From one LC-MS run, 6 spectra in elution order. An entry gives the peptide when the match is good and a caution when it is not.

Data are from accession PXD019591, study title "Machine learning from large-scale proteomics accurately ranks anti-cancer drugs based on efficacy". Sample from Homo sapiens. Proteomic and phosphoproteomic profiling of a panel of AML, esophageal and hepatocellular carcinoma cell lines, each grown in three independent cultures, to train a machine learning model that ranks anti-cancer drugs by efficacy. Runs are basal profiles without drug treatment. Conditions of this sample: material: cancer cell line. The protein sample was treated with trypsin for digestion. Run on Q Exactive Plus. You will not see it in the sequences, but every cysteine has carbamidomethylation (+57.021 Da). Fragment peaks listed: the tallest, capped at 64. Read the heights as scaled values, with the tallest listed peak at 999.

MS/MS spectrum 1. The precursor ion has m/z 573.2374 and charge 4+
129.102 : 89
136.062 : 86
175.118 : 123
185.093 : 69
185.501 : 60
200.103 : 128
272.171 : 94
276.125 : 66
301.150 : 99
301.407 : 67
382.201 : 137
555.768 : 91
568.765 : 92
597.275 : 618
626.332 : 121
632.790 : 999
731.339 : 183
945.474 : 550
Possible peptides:
1. DS(+79.97)STMSHTVAGGGSGDHSHQVR (30%)
2. DSS(+79.97)TMSHTVAGGGSGDHSHQVR (20%)
3. DSSTMS(+79.97)HTVAGGGSGDHSHQVR (20%)
4. DSST(+79.97)MSHTVAGGGSGDHSHQVR (10%)
The site of the modification is ambiguous.
Ions assigned (top candidate):
632.790: y13^2
597.275: y12^2
382.201: y6^2
175.118: y1
626.332: y5
568.765: y11^2

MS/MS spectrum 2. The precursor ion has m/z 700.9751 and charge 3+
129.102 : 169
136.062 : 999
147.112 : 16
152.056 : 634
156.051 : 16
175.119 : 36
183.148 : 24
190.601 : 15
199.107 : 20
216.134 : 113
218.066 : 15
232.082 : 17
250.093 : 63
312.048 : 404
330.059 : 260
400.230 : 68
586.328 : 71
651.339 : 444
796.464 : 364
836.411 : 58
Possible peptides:
1. SKS(+79.97)QS(+79.97)SGSSATHPISVPGAR (10%)
2. SKS(+79.97)QSSGSS(+79.97)ATHPISVPGAR (5%)
3. SKS(+79.97)QSS(+79.97)GSSATHPISVPGAR (5%)
4. SKS(+79.97)QSSGS(+79.97)SATHPISVPGAR (5%)
The site of the modification is ambiguous.
Ions assigned (top candidate):
796.464: y8
216.134: b2
586.328: y6
400.230: y4
175.119: y1
199.107: b2-NH3

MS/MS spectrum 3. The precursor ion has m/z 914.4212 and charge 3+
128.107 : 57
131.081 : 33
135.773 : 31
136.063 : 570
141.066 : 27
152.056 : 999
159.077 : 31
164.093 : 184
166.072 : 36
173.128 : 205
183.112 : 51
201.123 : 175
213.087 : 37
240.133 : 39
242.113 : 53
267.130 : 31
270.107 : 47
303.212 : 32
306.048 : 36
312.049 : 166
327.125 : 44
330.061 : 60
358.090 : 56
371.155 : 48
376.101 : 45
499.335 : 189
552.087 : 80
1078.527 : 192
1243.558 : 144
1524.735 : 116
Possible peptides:
1. VTGTEGSSSTLVDYTSTSSTGGS(+79.97)PVRK (35%)
2. VTGTEGSSSTLVDYTSTSS(+79.97)TGGSPVRK (5%)
The site of the modification is ambiguous.
Ions assigned (top candidate):
173.128: a2
1078.527: y22-H3PO4^2
499.335: y4
201.123: b2
1243.558: y12
1524.735: y15-H3PO4
183.112: b2-H2O
240.133: b3-H2O
303.212: y2

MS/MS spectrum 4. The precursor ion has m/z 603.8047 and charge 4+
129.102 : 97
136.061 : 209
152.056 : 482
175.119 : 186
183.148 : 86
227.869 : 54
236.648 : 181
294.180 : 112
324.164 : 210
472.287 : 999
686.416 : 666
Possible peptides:
1. SVHIST(+79.97)PEKEPCAPLTIPSIR (45%)
2. SVHIS(+79.97)TPEKEPCAPLTIPSIR (15%)
The site of the modification is ambiguous.
Ions assigned (top candidate):
472.287: y4
686.416: y6
324.164: b3
175.119: y1
236.648: y4^2

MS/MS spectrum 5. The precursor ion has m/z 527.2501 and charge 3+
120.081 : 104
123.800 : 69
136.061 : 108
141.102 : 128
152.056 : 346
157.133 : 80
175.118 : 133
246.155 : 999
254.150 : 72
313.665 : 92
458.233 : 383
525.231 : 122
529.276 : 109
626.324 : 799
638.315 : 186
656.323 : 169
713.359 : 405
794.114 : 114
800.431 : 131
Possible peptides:
1. ALS(+79.97)SDSILSPAPDAR (45%)
2. ALSSDS(+79.97)ILSPAPDAR (30%)
3. ALSS(+79.97)DSILSPAPDAR (20%)
The site of the modification is ambiguous.
Ions assigned (top candidate):
246.155: y2
626.324: y6
713.359: y7
458.233: y4
656.323: b7-H3PO4
175.118: y1
529.276: y5
313.665: y6^2
157.133: a2
254.150: b3-H3PO4

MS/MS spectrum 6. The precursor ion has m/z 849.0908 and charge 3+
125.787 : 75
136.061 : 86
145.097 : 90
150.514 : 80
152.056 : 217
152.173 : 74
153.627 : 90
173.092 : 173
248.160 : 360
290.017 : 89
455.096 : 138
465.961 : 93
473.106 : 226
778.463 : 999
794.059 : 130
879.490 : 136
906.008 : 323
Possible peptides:
1. TATES(+79.97)FASDPILYRPVAVALDTK (25%)
2. TATESFAS(+79.97)DPILYRPVAVALDTK (20%)
3. TAT(+79.97)ESFASDPILYRPVAVALDTK (15%)
The site of the modification is ambiguous.
Ions assigned (top candidate):
778.463: y14^2
248.160: y2
906.008: y17-H2O^2
173.092: b2
879.490: y16^2
145.097: a2